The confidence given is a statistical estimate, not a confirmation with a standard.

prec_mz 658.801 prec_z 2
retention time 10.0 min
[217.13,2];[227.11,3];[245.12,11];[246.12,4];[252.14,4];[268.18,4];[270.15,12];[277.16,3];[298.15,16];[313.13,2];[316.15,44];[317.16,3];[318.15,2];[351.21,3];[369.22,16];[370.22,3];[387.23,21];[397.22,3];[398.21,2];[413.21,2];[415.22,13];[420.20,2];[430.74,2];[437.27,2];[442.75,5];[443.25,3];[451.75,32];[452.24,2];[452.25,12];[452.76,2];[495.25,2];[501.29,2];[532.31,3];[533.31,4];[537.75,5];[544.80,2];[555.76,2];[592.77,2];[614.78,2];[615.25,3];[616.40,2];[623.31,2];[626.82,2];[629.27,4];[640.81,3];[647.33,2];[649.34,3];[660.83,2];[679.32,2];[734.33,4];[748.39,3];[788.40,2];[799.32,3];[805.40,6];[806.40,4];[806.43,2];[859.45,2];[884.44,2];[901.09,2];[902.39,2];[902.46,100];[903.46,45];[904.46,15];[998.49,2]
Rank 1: EDAVPGTDEEVR (99%)
Molecular formula: C53H85N15O24
Calculated monoisotopic mass: 1315.5892 Da
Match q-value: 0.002
Taxon: Saccharomyces cerevisiae
Residues whose order the peaks leave open: E1-D2, E9-R12
Ions assigned: 902.46 is y8+ | 903.46 is y8+ 13C | 316.15 is b3+ | 451.75 is y8++ | 387.23 is a4+ | 298.15 is b3-H2O+ | 415.22 is b4+ | 245.12 is b2+ | 805.40 is y7+ | 629.27 is y5-H2O+ | 806.40 is y7+ 13C | 397.22 is b4-H2O+ | 748.39 is y6+ | 532.31 is y4+ | 227.11 is b2-H2O+ | 884.44 is y8-H2O+ | 788.40 is y7-NH3+ | 647.33 is y5+ | 217.13 is a2+ | 501.29 is y9++

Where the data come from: Derived from Saccharomyces cerevisiae. Conditions of this sample: strain: BY4741; material: isolated vacuoles; genotype: vps35 deletion; time: stationary phase. The digesting enzyme was trypsin. Fragments were measured at unit resolution, so match them within 0.5 m/z.